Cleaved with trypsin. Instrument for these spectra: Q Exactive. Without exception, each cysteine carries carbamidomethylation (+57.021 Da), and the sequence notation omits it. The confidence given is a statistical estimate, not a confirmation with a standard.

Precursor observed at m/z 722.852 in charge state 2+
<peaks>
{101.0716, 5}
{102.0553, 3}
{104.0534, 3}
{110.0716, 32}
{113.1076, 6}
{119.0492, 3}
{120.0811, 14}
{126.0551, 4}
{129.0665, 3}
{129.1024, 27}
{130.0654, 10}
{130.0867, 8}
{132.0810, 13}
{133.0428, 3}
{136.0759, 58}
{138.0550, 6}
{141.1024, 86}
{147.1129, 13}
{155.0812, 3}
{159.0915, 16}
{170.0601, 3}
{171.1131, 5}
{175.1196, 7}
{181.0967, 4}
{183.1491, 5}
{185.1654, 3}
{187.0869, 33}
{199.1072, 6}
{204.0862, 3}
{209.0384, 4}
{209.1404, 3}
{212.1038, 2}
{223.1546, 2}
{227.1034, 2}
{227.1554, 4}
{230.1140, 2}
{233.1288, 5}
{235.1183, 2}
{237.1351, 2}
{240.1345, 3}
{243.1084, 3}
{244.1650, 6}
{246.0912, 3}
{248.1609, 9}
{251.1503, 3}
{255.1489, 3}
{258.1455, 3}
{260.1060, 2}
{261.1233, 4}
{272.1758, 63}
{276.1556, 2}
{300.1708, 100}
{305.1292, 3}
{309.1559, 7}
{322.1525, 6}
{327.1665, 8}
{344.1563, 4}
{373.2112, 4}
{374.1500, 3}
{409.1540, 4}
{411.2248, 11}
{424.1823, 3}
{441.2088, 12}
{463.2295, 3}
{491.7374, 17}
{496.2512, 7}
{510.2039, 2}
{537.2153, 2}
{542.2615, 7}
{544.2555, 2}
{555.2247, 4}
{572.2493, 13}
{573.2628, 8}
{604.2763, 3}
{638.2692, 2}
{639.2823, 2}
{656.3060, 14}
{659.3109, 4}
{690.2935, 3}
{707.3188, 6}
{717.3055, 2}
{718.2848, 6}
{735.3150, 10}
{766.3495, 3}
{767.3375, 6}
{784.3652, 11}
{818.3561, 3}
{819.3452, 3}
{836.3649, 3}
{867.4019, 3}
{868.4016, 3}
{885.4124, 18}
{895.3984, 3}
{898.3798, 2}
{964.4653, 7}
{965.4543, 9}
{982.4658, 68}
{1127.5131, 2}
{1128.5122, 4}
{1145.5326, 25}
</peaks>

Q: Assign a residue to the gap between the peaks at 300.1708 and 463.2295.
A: Gap of 163.0587 observed, consistent with residue mass 163.0633 for tyrosine (Y).

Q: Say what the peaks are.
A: 147.1129: y1, 248.1609: y2, 411.2248: y3, 542.2615: y4, 656.3060: y5, 784.3652: y6, 885.4124: y7, 982.4658: y8, 491.7374: y8++, 1145.5326: y9, 573.2628: y9++, 300.1708: b2, 463.2295: b3, 129.1024: y1-H2O, 130.0867: y1-NH3, 639.2823: y5-NH3, 766.3495: y6-H2O, 767.3375: y6-NH3, 867.4019: y7-H2O, 964.4653: y8-H2O, 1127.5131: y9-H2O, 1128.5122: y9-NH3, 272.1758: a2, 171.1131: int(PT-CO), 181.0967: int(PT-H2O), 199.1072: int(PT), 212.1038: int(TQ-H2O), 230.1140: int(TQ), 233.1288: int(YP-CO), 243.1084: int(QN), 246.0912: int(NM), 261.1233: int(YP), 309.1559: int(PTQ-H2O), 327.1665: int(PTQ), 344.1563: int(TQN), 374.1500: int(QNM), 409.1540: int(NMY), 441.2088: int(PTQN), 510.2039: int(NMYT), 537.2153: int(QNMY), 572.2493: int(PTQNM), 735.3150: int(PTQNMY), 101.0716: imm Q, 104.0534: imm M, 136.0759: imm Y, 159.0915: imm W

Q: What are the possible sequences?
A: LWYPTQNMYTK
Estimated probability: 0.99
Other contenders: none close

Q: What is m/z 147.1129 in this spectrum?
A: m/z 147.1129 = y1; the last residue (K), charge 1+.